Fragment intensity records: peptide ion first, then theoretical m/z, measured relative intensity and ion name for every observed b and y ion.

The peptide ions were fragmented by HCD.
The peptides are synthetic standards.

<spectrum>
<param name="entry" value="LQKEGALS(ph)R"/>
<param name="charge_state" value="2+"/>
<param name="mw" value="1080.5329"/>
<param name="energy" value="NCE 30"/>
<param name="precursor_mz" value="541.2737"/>
<mass_to_charge>175.119 242.150 370.245 420.702 499.287 583.260 627.346 712.303 840.398</mass_to_charge>
<height>110 999 70 100 300 130 50 70 330</height>
<ion>"y1" "b2" "b3" "y7 2+" "b4" "y5" "b6" "y6" "y7"</ion>
</spectrum>

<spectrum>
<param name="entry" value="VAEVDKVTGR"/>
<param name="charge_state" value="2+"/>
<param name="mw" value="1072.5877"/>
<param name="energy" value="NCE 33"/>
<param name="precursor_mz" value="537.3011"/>
<mass_to_charge>171.113 175.119 232.140 280.679 300.155 333.188 338.193 387.727 399.224 432.257 452.248 487.767 514.251 560.352 642.346 675.378 741.414 774.447 903.489 974.527</mass_to_charge>
<height>549 80 70 30 460 270 50 240 30 370 539 999 50 509 30 969 40 549 679 240</height>
<ion>"b2" "y1" "y2" "y5 2+" "b3" "y3" "y6 2+" "y7 2+" "b4" "y4" "y8 2+" "y9 2+" "b5" "y5" "b6" "y6" "b7" "y7" "y8" "y9"</ion>
</spectrum>

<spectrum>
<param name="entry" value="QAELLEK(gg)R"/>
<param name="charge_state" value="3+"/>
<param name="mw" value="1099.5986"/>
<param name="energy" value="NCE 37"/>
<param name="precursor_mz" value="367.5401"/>
<mass_to_charge>175.119 200.103 329.146 330.195 417.257 442.230 546.299 555.314 659.383 772.468 901.510</mass_to_charge>
<height>999 220 420 10 749 50 839 10 460 80 10</height>
<ion>"y1" "b2" "b3" "y4 2+" "y2" "b4" "y3" "b5" "y4" "y5" "y6"</ion>
</spectrum>

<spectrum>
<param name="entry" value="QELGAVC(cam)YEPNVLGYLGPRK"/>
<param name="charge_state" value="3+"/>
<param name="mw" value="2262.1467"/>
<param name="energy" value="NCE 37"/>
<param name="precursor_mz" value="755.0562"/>
<mass_to_charge>147.113 258.108 367.221 371.193 395.732 400.267 428.214 457.288 499.251 558.830 570.372 598.320 607.356 733.436 753.409 758.350 790.457 833.424 903.541 921.413 946.988 1002.609 1050.456 1116.652 1213.705 1342.748 1505.811 1665.842</mass_to_charge>
<height>30 300 20 150 30 80 20 370 80 10 210 80 190 160 10 50 939 40 649 20 10 160 30 140 999 150 90 40</height>
<ion>"y1" "b2" "y6 2+" "b3" "y7 2+" "y3" "b4" "y4" "b5" "y10 2+" "y5" "b6" "y11 2+" "y6" "y13 2+" "b7" "y7" "y14 2+" "y8" "b8" "y17 2+" "y9" "b9" "y10" "y11" "y12" "y13" "y14"</ion>
</spectrum>

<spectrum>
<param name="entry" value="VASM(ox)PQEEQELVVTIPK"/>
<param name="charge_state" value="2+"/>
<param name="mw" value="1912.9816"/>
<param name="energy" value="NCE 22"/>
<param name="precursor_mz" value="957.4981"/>
<mass_to_charge>171.113 244.166 258.145 357.250 405.180 458.297 557.366 630.292 656.434 755.412 759.334 769.518 828.929 872.445 888.377 898.561 907.964 1016.435 1026.619 1145.478 1155.662 1258.562 1284.705 1357.630 1412.763 1456.699 1509.816 1557.746 1670.831</mass_to_charge>
<height>30 699 70 140 539 220 290 60 80 889 50 50 320 420 50 30 110 20 80 40 140 90 110 180 30 110 999 70 70</height>
<ion>"b2" "y2" "b3" "y3" "b4" "y4" "y5" "b6" "y6" "y13 2+" "b7" "y7" "y14 2+" "y15 2+" "b8" "y8" "y16 2+" "b9" "y9" "b10" "y10" "b11" "y11" "b12" "y12" "b13" "y13" "b14" "b15"</ion>
</spectrum>

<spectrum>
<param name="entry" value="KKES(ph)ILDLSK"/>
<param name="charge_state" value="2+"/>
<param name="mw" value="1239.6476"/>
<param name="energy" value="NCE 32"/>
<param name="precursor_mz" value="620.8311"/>
<mass_to_charge>147.113 234.145 257.197 347.229 386.240 462.256 556.784 575.340 688.424 894.433</mass_to_charge>
<height>892 999 339 874 196 375 321 268 196 339</height>
<ion>"y1" "y2" "b2" "y3" "b3" "y4" "y9 2+" "y5" "y6" "b7"</ion>
</spectrum>

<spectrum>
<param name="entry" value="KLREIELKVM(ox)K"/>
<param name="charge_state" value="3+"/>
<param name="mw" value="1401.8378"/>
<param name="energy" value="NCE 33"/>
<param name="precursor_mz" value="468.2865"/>
<mass_to_charge>147.113 242.186 261.159 264.169 294.148 317.701 320.711 385.232 393.217 438.765 441.774 505.821 521.312 527.330 555.356 581.337 628.873 634.396 637.879 640.414 763.438 769.457 882.541 1010.636</mass_to_charge>
<height>629 296 148 185 814 629 148 444 962 74 296 444 666 259 370 185 296 370 999 185 148 740 592 111</height>
<ion>"y1" "b2" "y4 2+" "b4 2+" "y2" "y5 2+" "b5 2+" "b6 2+" "y3" "y7 2+" "b7 2+" "b8 2+" "y4" "b4" "b9 2+" "y9 2+" "b10 2+" "y5" "y10 2+" "b5" "y6" "b6" "b7" "b8"</ion>
</spectrum>

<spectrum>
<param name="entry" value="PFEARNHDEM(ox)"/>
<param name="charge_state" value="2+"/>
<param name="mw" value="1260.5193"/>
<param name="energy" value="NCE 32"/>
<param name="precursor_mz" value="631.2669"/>
<mass_to_charge>166.053 245.128 374.171 410.123 484.223 509.206 547.182 548.744 582.741 601.309 715.352 817.326 852.411 888.363 967.438 1017.405 1096.481 1164.474</mass_to_charge>
<height>440 490 210 70 999 70 70 929 380 160 150 80 440 200 480 460 100 270</height>
<ion>"y1" "b2" "b3" "y3" "b8 2+" "y8 2+" "y4" "b9 2+" "y9 2+" "b5" "b6" "y6" "b7" "y7" "b8" "y8" "b9" "y9"</ion>
</spectrum>

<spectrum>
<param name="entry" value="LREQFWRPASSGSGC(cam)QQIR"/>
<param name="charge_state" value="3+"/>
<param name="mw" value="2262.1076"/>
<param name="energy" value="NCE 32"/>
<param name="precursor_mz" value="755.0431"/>
<mass_to_charge>175.119 508.775 674.362 761.372 780.389 795.384 860.405 868.918 905.426 924.434 932.947 988.463 992.458 997.469 1079.490 1247.580</mass_to_charge>
<height>599 799 400 200 400 400 599 400 200 400 400 799 400 999 400 999</height>
<ion>"y1" "b7 2+" "b5" "y6" "b14 2+" "y14 2+" "b15 2+" "y15 2+" "y8" "b16 2+" "y16 2+" "b17 2+" "y9" "y17 2+" "y10" "y12"</ion>
</spectrum>

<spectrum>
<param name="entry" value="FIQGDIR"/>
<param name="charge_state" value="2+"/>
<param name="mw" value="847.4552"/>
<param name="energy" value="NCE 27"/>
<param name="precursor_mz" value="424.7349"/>
<mass_to_charge>175.119 261.160 288.203 294.659 351.201 389.218 403.230 460.251 588.310 701.394</mass_to_charge>
<height>70 110 529 30 30 20 20 210 999 100</height>
<ion>"y1" "b2" "y2" "y5 2+" "y6 2+" "b3" "y3" "y4" "y5" "y6"</ion>
</spectrum>

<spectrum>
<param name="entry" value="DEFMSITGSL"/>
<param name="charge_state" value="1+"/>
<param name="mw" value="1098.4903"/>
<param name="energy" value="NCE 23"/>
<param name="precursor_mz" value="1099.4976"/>
<mass_to_charge>245.077 377.203 392.145 490.287 523.186 577.319 610.218 708.360 723.302 824.349 855.428 881.371 968.403</mass_to_charge>
<height>53 210 513 302 355 447 526 184 513 999 171 223 500</height>
<ion>"b2" "y4" "b3" "y5" "b4" "y6" "b5" "y7" "b6" "b7" "y8" "b8" "b9"</ion>
</spectrum>